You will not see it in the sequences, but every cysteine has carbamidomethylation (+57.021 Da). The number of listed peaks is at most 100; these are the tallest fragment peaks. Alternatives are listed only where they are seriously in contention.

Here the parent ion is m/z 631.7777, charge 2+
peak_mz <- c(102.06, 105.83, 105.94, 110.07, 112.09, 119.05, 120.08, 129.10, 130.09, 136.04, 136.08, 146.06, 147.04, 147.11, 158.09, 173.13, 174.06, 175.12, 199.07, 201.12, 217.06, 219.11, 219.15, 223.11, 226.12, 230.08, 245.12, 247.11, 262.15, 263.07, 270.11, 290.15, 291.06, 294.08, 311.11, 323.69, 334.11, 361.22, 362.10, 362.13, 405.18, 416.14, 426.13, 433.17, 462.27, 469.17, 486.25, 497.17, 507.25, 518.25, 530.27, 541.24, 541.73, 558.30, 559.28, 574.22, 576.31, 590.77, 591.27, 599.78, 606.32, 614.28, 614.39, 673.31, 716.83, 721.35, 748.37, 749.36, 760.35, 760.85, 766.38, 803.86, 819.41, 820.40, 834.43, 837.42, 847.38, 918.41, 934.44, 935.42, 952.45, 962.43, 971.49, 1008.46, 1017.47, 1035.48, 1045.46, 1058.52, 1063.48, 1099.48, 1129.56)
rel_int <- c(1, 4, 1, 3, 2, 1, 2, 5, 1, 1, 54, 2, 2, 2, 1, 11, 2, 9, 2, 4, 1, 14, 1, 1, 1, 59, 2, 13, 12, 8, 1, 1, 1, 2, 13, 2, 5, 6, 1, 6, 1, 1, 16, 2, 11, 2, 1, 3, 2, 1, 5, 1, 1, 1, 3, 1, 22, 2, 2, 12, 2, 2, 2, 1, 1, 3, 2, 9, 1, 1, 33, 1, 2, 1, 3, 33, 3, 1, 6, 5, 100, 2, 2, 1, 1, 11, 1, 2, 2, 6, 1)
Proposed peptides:
1) YM[+15.9949]DAW[+3.9949]NTVSR, probable, 90%
Intensity explained: 72%
Backbone bonds with an ion: 9 of 9
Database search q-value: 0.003
Protein match: Mitochondrial import inner membrane translocase subunit Tim13 (TIMM13, Q9Y5L4)
Position in protein: 73-82
Observed mass: 1261.541 Da
Peaks accounted for: 112.09 imm R-NH3; 136.08 imm Y; 158.09 y1-NH3+; 173.13 internal TV-CO; 175.12 y1+; 201.12 internal TV; 245.12 y2-NH3+; 247.11 b2-CH4SO+; 262.15 y2+; 263.07 internal M[+15.9949]D; 311.11 b2+; 334.11 internal M[+15.9949]DA; 361.22 y3+; 362.13 b3-CH4SO+; 426.13 b3+; 433.17 b4-CH4SO+; 462.27 y4+; 469.17 a4+; 497.17 b4+; 541.24 y9-H2O++; 541.73 y9-NH3++; 558.30 y5-H2O+; 559.28 y5-NH3+; 576.31 y5+; 599.78 prec-CH4SO++; 748.37 y6-H2O+; 749.36 y6-NH3+; 766.38 y6+; 819.41 y7-H2O+; 820.40 y7-NH3+; 837.42 y7+; 934.44 y8-H2O+; 935.42 y8-NH3+; 952.45 y8+; 1035.48 y9-CH4SO+; 1099.48 y9+

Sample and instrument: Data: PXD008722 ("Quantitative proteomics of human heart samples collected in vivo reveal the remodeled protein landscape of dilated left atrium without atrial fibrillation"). Biological source: Homo sapiens. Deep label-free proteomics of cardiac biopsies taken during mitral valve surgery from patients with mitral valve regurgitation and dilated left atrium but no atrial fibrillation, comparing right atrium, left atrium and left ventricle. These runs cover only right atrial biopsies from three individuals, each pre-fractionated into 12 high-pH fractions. The proteins underwent trypsin digestion. The mass spectrometer used was Q Exactive, with HCD as the fragmentation method.